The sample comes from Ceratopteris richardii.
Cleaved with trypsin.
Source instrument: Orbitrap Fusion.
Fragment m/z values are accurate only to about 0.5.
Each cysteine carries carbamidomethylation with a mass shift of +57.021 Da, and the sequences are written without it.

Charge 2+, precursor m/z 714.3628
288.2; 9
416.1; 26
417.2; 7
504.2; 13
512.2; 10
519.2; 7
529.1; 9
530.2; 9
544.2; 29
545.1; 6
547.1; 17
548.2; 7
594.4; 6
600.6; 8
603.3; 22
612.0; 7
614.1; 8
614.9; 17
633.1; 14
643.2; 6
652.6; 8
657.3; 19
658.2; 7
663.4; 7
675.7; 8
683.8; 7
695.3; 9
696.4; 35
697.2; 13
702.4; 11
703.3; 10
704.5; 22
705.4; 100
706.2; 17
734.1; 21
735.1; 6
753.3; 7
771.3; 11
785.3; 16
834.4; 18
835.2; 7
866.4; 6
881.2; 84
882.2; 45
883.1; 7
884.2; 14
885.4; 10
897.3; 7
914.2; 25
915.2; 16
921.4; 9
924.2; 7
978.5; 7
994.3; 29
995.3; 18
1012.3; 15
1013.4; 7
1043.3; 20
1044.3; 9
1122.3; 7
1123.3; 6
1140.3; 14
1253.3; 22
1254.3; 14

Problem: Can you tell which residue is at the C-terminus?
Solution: Arginine (R).

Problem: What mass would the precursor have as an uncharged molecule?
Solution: Computed: 1426.711 Da. Method: (m/z − 1.00728) × 2.

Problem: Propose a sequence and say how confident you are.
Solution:
1. FGTQIFTETVER (99%)

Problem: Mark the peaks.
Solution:
b4-18	416.1
b4-18 isotope	417.2
a5	519.2
b5-18	529.1
b5	547.1
b5 isotope	548.2
y10-18^2	603.3
y5	633.1
p-18^2	705.4
y6	734.1
y6 isotope	735.1
y7	881.2
y7 isotope	882.2
b8	924.2
y8	994.3
y8 isotope	995.3
y9	1122.3
b11	1253.3
b11 isotope	1254.3